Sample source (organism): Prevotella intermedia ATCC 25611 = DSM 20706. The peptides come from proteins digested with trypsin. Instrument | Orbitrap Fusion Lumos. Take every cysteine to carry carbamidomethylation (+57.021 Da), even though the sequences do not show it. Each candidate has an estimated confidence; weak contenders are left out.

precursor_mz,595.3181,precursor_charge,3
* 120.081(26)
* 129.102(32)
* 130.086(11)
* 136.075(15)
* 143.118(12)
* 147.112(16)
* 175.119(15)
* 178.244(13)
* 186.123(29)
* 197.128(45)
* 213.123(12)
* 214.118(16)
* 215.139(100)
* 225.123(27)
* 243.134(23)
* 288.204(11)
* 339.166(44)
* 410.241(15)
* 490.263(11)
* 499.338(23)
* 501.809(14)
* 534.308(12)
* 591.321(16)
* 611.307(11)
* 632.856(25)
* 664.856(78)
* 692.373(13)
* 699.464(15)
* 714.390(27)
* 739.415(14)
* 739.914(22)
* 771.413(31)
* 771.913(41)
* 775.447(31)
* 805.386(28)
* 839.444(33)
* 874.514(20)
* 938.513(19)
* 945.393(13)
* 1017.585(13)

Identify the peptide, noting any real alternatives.
EINVFDKVFEM(+15.99)KLR - 99%

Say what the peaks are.
175.119 (y1 +R), 288.204 (y2 +L), 692.373 (y5 +EM(+15.99)K), 839.444 (y6 +F), 938.513 (y7 +V), 591.321 (y9++ +DK), 664.856 (y10++ +F), 714.390 (y11++ +V), 771.413 (y12++ +N), 243.134 (b2 +EI), 611.307 (b10++), 499.338 (y4-CH4SO), 775.447 (y6-CH4SO), 874.514 (y7-CH4SO), 632.856 (y10-CH4SO++), 739.415 (y12-CH4SO++), 225.123 (b2-H2O), 339.166 (b3-H2O), 215.139 (a2), 186.123 (internal-NV-CO), 214.118 (internal-NV), 490.263 (internal-VFDK), 120.081 (imm. F), 739.914 (y12-CH4SO++ isotope), 771.913 (y12++ isotope)